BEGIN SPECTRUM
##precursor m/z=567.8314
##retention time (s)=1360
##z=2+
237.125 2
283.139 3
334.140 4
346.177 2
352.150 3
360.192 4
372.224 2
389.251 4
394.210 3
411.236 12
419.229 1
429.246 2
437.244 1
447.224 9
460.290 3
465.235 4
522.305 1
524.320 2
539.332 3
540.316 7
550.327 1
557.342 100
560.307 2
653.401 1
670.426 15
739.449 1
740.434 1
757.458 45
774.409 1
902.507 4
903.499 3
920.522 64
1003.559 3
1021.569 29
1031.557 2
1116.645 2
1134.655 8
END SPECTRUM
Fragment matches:
mz,ion
389.251,y3 +NKK
460.290,y4 +A
557.342,y5 +P
670.426,y6 +I
757.458,y7 +S
920.522,y8 +Y
1021.569,y9 +T
465.235,b4
372.224,y3-NH3
540.316,y5-NH3
653.401,y6-NH3
739.449,y7-H2O
740.434,y7-NH3
902.507,y8-H2O
903.499,y8-NH3
1003.559,y9-H2O
360.192,b3-H2O
447.224,b4-H2O
560.307,b5-H2O
1134.655,prec
283.139,internal PAN
334.140,internal TYS-H2O
352.150,internal TYS
411.236,internal PANK
Hits:
1) ITYSIPANKK (prob. 0.99)
Modified residues: none; Monoisotopic mass: 1133.6445 Da; Error: +3.3 ppm; Bonds covered: 7 of 9; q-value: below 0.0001; Precursor neutral mass: 1133.648 Da

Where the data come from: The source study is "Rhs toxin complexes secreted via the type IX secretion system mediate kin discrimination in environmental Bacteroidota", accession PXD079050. The sample is from Chryseobacterium nematophagum. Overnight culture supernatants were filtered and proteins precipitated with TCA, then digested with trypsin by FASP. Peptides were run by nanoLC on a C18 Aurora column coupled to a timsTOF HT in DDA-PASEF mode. The digesting enzyme was trypsin. The data come from timsTOF HT.